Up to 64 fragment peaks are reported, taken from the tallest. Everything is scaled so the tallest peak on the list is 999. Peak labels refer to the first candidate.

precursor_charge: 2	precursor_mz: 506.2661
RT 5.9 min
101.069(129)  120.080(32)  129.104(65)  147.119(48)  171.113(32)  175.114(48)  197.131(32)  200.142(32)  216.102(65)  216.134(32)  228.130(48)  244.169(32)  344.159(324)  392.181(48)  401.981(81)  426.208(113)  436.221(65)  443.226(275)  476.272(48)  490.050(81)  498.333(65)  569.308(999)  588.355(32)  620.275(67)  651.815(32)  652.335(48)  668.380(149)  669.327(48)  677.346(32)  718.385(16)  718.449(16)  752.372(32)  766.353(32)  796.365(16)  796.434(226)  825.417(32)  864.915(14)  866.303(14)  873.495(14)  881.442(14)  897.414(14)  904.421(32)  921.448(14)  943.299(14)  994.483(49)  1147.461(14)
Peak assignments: 569.308 y5, 668.380 y6 +V, 796.434 y7 +Q, 216.102 b2 +TN, 344.159 b3 +Q, 443.226 b4 +V, 426.208 b4-17, 197.131 internal-VP
First choice: TNQVPAPER
ID confidence: likely
Precursor neutral mass: 1010.518 Da

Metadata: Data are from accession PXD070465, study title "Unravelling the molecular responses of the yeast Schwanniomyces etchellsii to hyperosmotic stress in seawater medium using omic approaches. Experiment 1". The proteins were cleaved with trypsin. Measurements were performed with TripleTOF 6600+ as the instrument.